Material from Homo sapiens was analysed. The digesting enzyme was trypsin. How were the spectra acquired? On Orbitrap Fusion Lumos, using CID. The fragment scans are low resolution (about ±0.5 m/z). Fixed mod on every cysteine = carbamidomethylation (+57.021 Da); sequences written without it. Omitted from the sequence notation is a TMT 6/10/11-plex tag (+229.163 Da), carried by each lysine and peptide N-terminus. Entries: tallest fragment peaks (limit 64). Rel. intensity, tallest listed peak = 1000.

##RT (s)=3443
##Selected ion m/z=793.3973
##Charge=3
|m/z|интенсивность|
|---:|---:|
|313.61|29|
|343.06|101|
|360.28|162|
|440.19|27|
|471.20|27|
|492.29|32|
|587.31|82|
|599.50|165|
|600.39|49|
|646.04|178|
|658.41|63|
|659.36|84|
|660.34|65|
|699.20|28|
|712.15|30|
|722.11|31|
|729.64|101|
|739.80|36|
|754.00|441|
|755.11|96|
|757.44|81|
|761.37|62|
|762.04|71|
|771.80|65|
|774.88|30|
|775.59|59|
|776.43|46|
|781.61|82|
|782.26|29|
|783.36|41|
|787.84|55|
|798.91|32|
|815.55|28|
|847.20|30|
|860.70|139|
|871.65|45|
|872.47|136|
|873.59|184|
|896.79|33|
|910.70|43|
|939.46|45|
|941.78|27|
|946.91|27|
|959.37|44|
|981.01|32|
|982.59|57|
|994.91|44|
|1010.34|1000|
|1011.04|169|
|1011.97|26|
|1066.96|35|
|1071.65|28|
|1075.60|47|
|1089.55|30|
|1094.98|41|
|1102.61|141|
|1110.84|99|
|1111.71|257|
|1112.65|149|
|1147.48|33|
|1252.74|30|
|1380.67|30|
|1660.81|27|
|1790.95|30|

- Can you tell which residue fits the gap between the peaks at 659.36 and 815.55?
  Observed 156.19, residue mass 156.10, matched to arginine (R).

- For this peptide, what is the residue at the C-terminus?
  That is arginine (R).

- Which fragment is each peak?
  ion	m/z
y(3)	360.28
y(6)	659.36
y(7)	815.55
y(11)++	646.04
y(13)++	754.00
b(3)	587.31
b(4)	658.41
b(5)	757.44
b(6)	872.47
b(7)	959.37
b(13)++	860.70
b(18)++	1102.61
b(16)++ or y(18)++	1010.34

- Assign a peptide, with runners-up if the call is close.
  EVEAVDSEYQLARPSDANR, 0.99

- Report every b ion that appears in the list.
  b3, b4, b5, b6, b7, b13 and b18.

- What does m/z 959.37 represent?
  The ion b(7) gives the peak at m/z 959.37; it corresponds to the first 7 residues (EVEAVDS), charge 1+.